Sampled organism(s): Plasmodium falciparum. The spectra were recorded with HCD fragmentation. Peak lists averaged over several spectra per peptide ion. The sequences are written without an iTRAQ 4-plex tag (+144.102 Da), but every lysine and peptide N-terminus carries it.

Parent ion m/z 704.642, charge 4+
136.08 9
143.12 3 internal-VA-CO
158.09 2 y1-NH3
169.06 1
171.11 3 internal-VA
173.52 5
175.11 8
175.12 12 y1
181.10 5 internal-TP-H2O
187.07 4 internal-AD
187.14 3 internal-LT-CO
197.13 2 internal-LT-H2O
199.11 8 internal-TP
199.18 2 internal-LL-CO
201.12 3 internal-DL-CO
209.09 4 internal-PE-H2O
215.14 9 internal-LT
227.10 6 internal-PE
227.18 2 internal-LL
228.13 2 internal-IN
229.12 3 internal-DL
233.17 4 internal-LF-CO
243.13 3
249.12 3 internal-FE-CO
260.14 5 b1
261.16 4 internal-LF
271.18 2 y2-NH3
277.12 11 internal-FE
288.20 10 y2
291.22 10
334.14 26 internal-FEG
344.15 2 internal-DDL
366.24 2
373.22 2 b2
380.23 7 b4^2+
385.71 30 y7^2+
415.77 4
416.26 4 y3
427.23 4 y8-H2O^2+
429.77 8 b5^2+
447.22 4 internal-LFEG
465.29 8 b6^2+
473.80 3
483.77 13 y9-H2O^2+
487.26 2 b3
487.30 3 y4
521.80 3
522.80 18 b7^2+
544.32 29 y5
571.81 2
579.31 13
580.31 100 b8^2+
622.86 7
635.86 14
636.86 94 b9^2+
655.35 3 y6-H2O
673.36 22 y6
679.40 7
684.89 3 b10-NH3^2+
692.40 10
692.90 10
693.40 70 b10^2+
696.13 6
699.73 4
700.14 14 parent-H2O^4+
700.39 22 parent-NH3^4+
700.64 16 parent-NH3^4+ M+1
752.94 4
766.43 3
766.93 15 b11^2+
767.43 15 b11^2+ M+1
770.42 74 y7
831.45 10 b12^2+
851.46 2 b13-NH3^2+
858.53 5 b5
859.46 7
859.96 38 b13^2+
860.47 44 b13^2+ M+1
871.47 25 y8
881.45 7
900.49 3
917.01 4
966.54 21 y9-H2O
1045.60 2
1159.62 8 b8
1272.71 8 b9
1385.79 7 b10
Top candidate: DINKVADDLLFEGLLTPEGAQIR - 0.99
Modified residues: only the fixed ones | Formula: C120[13C]6H207N31[15N]2O39 | Order not shown by the fragments: none